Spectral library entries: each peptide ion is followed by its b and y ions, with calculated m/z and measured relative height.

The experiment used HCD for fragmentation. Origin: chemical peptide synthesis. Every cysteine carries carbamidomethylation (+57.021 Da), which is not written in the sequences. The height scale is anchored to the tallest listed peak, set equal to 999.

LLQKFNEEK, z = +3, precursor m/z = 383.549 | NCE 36
147.11 669 y1+
227.18 70 b2+
276.16 529 y2+
397.71 60 y6++
405.20 210 y3+
519.24 629 y4+
666.31 999 y5+
794.40 480 y6+
922.46 20 y7+

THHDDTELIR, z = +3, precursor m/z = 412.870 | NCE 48
175.12 999 y1+
188.59 45 b3++
239.11 328 b2+
246.10 45 b4++
288.20 373 y2+
303.62 30 b5++
376.17 119 b3+
401.29 283 y3+
491.20 30 b4+
530.33 75 y4+
606.23 15 b5+
631.38 30 y5+

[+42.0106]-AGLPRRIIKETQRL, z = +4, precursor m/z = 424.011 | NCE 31
132.10 20 y1+
269.16 30 b5++
288.20 30 y2+
347.21 20 b6++
392.91 50 b10+++
416.26 100 y3+
426.59 10 b11+++
460.30 10 b8++
470.63 60 y11+++
500.81 10 y8++
508.32 20 y12+++
517.31 130 y4+
524.34 140 b9++
527.33 999 y13+++
588.86 20 b10++
646.35 40 y5+
774.45 10 y6+

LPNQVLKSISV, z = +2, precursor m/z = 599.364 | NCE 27
118.09 60 y1+
205.12 450 y2+
211.14 100 b2+
318.20 20 y3+
325.19 40 b3+
405.23 30 y4+
440.77 100 b8++
453.25 120 b4+
494.30 40 y9++
497.31 60 b9++
533.33 160 y5+
540.82 80 b10++
542.82 999 y10++
552.31 250 b5+
646.41 250 y6+
665.40 180 b6+
745.48 180 y7+
793.49 90 b7+
873.54 70 y8+
880.53 160 b8+
987.58 180 y9+
993.61 160 b9+
1080.64 40 b10+
1084.64 50 y10+

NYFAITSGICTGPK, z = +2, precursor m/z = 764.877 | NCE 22
147.11 40 y1+
244.17 20 y2+
278.11 330 b2+
301.19 70 y3+
402.23 40 y4+
425.18 440 b3+
496.22 549 b4+
517.27 20 y10++
562.27 120 y5+
609.30 270 b5+
626.32 150 y12++
675.35 90 y6+
707.86 30 y13++
710.35 140 b6+
732.37 380 y7+
797.38 40 b7+
819.40 440 y8+
854.40 20 b8+
920.45 999 y9+
967.49 30 b9+
1033.53 440 y10+
1104.57 430 y11+
1251.64 310 y12+
1285.59 10 b12+

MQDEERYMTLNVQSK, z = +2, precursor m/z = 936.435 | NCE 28
362.20 500 y3+
575.31 999 y5+
706.30 500 b11++
749.37 999 y12++
1083.42 500 b8+
1297.56 999 b10+
1411.60 500 b11+
1510.67 999 b12+

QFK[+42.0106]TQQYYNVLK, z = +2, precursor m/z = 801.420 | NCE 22
147.11 220 y1+
260.20 430 y2+
276.13 230 b2+
359.27 140 y3+
400.22 10 y6++
446.24 310 b3+
473.31 330 y4+
528.28 40 y8++
547.29 140 b4+
578.80 50 y9++
622.29 20 b9++
636.37 340 y5+
663.86 420 y10++
671.82 120 b10++
675.35 90 b5+
728.37 20 b11++
737.39 150 y11++
799.43 559 y6+
803.40 60 b6+
927.49 549 y7+
966.47 40 b7+
1055.55 549 y8+
1129.53 70 b8+
1156.60 999 y9+
1243.57 20 b9+
1326.71 410 y10+
1342.64 110 b10+
1455.73 60 b11+

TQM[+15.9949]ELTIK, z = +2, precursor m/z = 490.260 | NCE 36
147.11 999 y1+
230.11 609 b2+
260.20 509 y2+
361.24 649 y3+
377.15 60 b3+
474.33 400 y4+
506.19 90 b4+
603.37 430 y5+
619.28 30 b5+
750.41 509 y6+
878.47 20 y7+

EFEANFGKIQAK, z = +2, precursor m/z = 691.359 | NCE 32
147.11 519 y1+
218.15 599 y2+
277.12 799 b2+
346.21 440 y3+
396.24 100 y7++
406.16 430 b3+
453.26 200 y8++
459.29 609 y4+
477.20 80 b4+
488.78 390 y9++
553.30 410 y10++
587.39 160 y5+
591.24 40 b5+
626.84 240 y11++
644.41 999 y6+
738.31 80 b6+
791.48 749 y7+
795.33 20 b7+
905.52 749 y8+
976.56 809 y9+
1036.51 100 b9+
1105.60 500 y10+
1164.57 60 b10+
1235.61 50 b11+

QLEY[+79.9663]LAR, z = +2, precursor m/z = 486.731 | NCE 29
175.12 420 y1+
242.15 70 b2+
246.16 450 y2+
359.24 460 y3+
366.16 200 y5++
371.19 20 b3+
422.70 60 y6++
602.27 769 y4+
731.31 999 y5+
844.40 150 y6+

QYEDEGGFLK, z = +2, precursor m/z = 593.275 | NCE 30
147.11 526 y1+
260.20 342 y2+
292.13 105 b2+
407.27 118 y3+
421.17 39 b3+
447.71 26 y8++
464.29 158 y4+
521.31 828 y5+
650.35 592 y6+
765.38 999 y7+
894.42 907 y8+
1039.44 26 b9+
1057.48 223 y9+

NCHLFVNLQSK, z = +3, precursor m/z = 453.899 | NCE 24
147.11 80 y1+
234.14 120 y2+
238.15 20 y4++
295.17 80 y5++
336.65 110 b5++
344.70 40 y6++
362.20 160 y3+
412.14 130 b3+
443.21 40 b7++
475.29 350 y4+
525.22 280 b4+
589.33 999 y5+
623.32 180 y10++
672.29 609 b5+
688.40 270 y6+
771.36 100 b6+
835.47 30 y7+
885.40 90 b7+

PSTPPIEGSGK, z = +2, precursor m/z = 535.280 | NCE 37
147.11 40 y1+
185.09 220 b2+
204.13 50 y2+
286.14 60 b3+
291.17 40 y3+
344.19 100 y7++
348.19 170 y4+
392.71 360 y8++
477.23 200 y5+
590.31 100 y6+
687.37 589 y7+
784.42 999 y8+
885.47 100 y9+
972.50 110 y10+